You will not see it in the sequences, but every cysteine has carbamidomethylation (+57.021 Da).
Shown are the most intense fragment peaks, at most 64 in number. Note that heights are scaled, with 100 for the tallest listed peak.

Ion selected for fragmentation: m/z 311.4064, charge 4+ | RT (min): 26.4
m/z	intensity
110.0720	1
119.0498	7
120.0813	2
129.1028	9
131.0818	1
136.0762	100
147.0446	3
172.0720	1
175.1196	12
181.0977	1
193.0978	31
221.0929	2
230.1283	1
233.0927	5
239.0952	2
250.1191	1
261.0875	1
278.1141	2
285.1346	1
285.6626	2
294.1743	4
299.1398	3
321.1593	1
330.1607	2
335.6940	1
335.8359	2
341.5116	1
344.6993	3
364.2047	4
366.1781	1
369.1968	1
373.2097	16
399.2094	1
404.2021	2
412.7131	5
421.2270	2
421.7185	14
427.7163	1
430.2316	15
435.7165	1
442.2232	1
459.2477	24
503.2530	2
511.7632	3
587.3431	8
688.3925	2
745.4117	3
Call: GYYNGTKFHR
Posterior probability: 0.99
Mods: none
Molecular formula: C57H79N17O15
Error: +1.9 ppm
Bond coverage: 7 of 9
Measured neutral mass: 1241.596 Da
Order not fixed by the main ion series: G1-Y2, F8-H9
Assignments:
110.0720 imm. H
120.0813 imm. F
136.0762 imm. Y
172.0720 NG internal
175.1196 y1+
193.0978 a2+
221.0929 b2+
230.1283 y3++
250.1191 YN-CO internal
278.1141 YN internal
285.1346 FH internal
285.6626 y4-NH3++
294.1743 y4++
335.6940 y5-H2O++
341.5116 y8+++
344.6993 y5++
364.2047 y6-H2O++
373.2097 y6++
421.2270 y7-H2O++
421.7185 y7-NH3++
430.2316 y7++
442.2232 y3-NH3+
459.2477 y3+
503.2530 y8-NH3++
511.7632 y8++
587.3431 y4+
688.3925 y5+
745.4117 y6+

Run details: Organism of origin: Homo sapiens. Protease: trypsin. The fragments were produced by HCD.